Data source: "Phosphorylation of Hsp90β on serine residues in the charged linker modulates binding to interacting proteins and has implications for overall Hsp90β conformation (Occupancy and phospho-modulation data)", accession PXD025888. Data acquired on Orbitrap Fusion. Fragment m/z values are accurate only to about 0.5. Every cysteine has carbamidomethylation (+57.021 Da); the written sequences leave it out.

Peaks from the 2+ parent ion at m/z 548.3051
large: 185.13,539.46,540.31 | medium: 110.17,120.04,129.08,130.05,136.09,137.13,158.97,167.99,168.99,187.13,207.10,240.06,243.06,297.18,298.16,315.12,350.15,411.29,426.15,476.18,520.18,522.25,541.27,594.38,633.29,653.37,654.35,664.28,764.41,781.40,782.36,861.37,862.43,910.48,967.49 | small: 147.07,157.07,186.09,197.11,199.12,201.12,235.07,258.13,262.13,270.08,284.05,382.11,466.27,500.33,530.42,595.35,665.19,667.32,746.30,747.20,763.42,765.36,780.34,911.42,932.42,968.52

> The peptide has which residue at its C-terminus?
Residue: arginine (R).

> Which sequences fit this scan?
- QGEQIEIIR[+10.0083] (confidence 0.99)

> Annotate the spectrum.
b2-H2O 167.99
y1 185.13
b2 186.09
b3-H2O 297.18
y2 298.16
b3 315.12
y3 411.29
b4-NH3 426.15
y4-H2O 522.25
precursor-H2O^2 539.46
y4 540.31
y4+i 541.27
y5 653.37
y5+i 654.35
b6-H2O 667.32
y6-H2O 763.42
y6-NH3 764.41
y6-NH3+i 765.36
b7-H2O 780.34
y6 781.40
y6+i 782.36
y7 910.48
y8 967.49
y8+i 968.52